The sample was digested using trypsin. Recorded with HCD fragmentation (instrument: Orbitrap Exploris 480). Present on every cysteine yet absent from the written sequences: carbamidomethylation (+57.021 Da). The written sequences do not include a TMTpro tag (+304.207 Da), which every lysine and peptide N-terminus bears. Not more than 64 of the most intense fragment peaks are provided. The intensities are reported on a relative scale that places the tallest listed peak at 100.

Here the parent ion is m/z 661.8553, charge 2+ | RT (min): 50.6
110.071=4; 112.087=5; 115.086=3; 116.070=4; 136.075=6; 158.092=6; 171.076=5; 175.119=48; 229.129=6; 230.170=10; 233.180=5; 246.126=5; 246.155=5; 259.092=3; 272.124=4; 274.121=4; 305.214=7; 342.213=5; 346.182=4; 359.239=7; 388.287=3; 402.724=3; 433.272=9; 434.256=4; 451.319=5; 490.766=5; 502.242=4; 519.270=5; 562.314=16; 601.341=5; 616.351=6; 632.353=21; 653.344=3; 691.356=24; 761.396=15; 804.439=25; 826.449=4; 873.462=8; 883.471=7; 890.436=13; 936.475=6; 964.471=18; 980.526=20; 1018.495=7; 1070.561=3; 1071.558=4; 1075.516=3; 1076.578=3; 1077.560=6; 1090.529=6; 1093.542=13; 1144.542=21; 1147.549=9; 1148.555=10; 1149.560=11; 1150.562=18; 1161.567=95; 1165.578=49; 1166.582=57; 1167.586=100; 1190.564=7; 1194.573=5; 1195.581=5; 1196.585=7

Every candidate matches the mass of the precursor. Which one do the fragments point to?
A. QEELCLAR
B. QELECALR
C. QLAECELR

A: QEELCLAR. The b and y ion matches total 13 for A, 9 for B and 3 for C.

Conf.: 99%
Matched peaks: y1 +R (175.119), y2 +A (246.155), y3 +L (359.239), y4 +C (519.270), y5 +L (632.353), y6 +E (761.396), y7 +E (890.436), b1 +Q (433.272), b2 +E (562.314), b3 +E (691.356), b4 +L (804.439), b5 +C (964.471), b6 +L (1077.560), y1-NH3 (158.092), y2-NH3 (229.129), y3-NH3 (342.213), y4-NH3 (502.242), a5 (936.475), p-NH3++ (653.344), imm R-NH3 (112.087), whole tag (305.214)